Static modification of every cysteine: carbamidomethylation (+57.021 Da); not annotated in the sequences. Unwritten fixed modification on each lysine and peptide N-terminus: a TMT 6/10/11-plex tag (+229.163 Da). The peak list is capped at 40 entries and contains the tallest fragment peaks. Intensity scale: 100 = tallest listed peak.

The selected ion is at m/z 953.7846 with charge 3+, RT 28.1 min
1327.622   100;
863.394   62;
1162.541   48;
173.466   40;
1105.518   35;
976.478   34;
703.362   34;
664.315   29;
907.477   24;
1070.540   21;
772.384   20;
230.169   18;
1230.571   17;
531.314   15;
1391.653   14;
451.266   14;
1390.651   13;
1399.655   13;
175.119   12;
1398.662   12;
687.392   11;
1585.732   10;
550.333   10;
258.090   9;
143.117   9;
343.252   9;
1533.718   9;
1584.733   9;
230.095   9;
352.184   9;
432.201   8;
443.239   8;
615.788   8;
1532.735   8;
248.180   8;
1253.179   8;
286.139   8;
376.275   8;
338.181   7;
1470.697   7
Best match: LGMGDCLEGIDAAPCYGYHVIYR
P(correct): 99%
Runners-up: none in contention
Elemental formula: C123[13C]4H192N31[15N]O37S3; Theoretical neutral mass: 2858.3393 Da; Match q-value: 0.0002; Observed mass: 2858.332 Da; Stretches of unproven order: G2-M3, G4-D5, G17-Y18
Marked peaks: y1 (175.12), internal PC-CO (230.10), cleaved tag (230.17), internal PC (258.09), internal GID (286.14), y2 (338.18), b1 (343.25), y3 (451.27), b3 (531.31), y4 (550.33), y9 2+ (615.79), y10 2+ (664.32), y5 (687.39), b5 (703.36), b6 (863.39), y7 (907.48), b7 (976.48), y8 (1070.54), b8 (1105.52), b9 (1162.54), y9 (1230.57), y10 (1327.62), b11 (1390.65), b11 iso1 (1391.65), y11 (1398.66), y11 iso1 (1399.66), b13 (1532.74), y13 (1584.73), y13 iso1 (1585.73)

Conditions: Taxonomy: Thermochaetoides thermophila. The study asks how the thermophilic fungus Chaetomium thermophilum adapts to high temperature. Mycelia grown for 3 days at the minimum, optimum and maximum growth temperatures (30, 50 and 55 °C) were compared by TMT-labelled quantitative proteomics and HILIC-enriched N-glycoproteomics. Recorded for this sample: strain: CGMCC 3.17990; material: mycelium; medium: CCM medium; time: 3 days growth; temperature: 30, 50 and 55 °C mixed in one TMT set; fraction: 3. enzyme=trypsin. Acquired on Q Exactive Plus with HCD.